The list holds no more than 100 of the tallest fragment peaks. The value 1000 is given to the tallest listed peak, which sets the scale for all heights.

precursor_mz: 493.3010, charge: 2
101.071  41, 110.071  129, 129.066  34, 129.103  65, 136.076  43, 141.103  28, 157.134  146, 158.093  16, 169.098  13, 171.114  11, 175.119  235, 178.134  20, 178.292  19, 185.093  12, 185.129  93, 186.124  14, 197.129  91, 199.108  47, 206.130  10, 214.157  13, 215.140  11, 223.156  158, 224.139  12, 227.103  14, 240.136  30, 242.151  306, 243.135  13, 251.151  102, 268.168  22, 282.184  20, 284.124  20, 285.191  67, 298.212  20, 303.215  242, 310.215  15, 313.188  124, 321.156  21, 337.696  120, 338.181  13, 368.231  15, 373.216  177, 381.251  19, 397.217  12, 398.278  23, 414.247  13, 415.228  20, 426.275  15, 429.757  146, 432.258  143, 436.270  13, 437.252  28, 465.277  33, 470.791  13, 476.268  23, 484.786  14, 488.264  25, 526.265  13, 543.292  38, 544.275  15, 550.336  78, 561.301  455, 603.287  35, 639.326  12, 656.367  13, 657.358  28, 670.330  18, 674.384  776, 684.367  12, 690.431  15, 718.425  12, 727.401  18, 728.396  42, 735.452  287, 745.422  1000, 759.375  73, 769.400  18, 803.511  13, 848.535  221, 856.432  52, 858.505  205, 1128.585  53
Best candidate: HLK[Carbamidomethyl]IVYR
Probability: 0.90
Calculated monoisotopic mass: 984.5869 Da
Precursor error: +0.6 ppm
Bond coverage: 6 of 6
Source protein: Large ribosomal subunit protein eL37 (RPL37, P61927)
Position in protein: 66-72
Species: Homo sapiens
Measured neutral mass: 984.587 Da
Order not fixed by the main ion series: none
Peak assignments:
mz,ion
175.119,y1
338.181,y2
437.252,y3
550.336,y4
735.452,y5
368.231,y5^2+
848.535,y6
251.151,b2
436.270,b3
158.093,y1-NH3
321.156,y2-NH3
718.425,y5-NH3
223.156,a2
484.786,parent-NH3^2+
398.278,internal K[Carbamidomethyl]IV
110.071,imm(H)
136.076,imm(Y)

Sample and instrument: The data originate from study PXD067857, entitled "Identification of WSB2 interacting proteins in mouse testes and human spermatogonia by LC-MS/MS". Organisms in this study: Homo sapiens and Mus musculus. The digestion used trypsin. Data acquired on Orbitrap Fusion Lumos. Where isotope peaks gave a fragment's charge, it was converted to its singly charged m/z.